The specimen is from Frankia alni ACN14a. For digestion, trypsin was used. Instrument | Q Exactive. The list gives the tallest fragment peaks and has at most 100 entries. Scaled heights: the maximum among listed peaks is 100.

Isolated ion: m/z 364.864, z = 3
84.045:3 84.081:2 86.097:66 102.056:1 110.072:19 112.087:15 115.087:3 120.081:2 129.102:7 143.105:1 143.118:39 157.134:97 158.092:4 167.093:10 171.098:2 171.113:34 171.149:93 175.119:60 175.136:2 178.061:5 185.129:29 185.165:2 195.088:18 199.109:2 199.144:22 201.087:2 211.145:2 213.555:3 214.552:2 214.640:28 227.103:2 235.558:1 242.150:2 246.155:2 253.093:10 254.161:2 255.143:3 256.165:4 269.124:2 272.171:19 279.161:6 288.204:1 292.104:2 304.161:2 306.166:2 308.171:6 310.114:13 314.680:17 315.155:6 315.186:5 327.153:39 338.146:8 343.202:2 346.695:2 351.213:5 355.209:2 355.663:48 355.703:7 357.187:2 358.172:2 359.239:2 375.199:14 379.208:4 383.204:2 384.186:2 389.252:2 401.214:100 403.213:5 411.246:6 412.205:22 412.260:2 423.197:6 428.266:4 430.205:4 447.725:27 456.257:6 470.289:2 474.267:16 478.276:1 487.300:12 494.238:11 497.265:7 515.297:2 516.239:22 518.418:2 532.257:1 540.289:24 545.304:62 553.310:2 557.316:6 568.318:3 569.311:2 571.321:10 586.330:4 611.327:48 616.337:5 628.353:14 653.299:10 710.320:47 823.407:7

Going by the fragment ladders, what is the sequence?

With a charge of 3+, the precursor at m/z 364.864 amounts to 1091.570 Da as a neutral molecule.

We read the y series from the C-terminus, starting from water plus a proton (19.018):
y1 175.119: +156.101 = R
y2 304.161: +129.042 = E
y3 401.214: +97.053 = P
y4 516.239: +115.025 = D
y5 653.299: +137.060 = H
y6 710.320: +57.021 = G
y7 823.407: +113.087 = L/I
Last y ion to MH+: 269.17 = tentatively L/I + R, order unknown

Result: <269.17>LGHDPER, incomplete where a mass is shown. Mass does not tell L from I, so L stands for either.

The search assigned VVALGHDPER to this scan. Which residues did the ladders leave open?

VVA accounts for the 269.17 gap (calc. 269.174).
The whole peptide comes to 1091.572 Da, against 1091.570 measured.

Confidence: 99%
Peak annotations: imm E-H2O 84.045 | imm L/I 86.097 | imm E 102.056 | imm H 110.072 | imm R-NH3 112.087 | int(VA-CO) 143.118 | int(AL-CO) 157.134 | y1-NH3 158.092 | int(GH-CO) 167.093 | int(VA) 171.113 | a2 171.149 | y1 175.119 | int(AL) 185.129 | int(GH) 195.088 | int(PE-CO) 199.109 | b2 199.144 | int(PE) 227.103 | int(ALG) 242.150 | int(HD) 253.093 | y2 304.161 | int(LGH) 308.171 | int(GHD) 310.114 | y5(2+) 327.153 | y6(2+) 355.663 | int(ALGH) 379.208 | y3-H2O 383.204 | y3-NH3 384.186 | y3 401.214 | y7(2+) 412.205 | int(LGHD) 423.197 | y8(2+) 447.725 | y4 516.239 | y5 653.299 | y6 710.320 | y7 823.407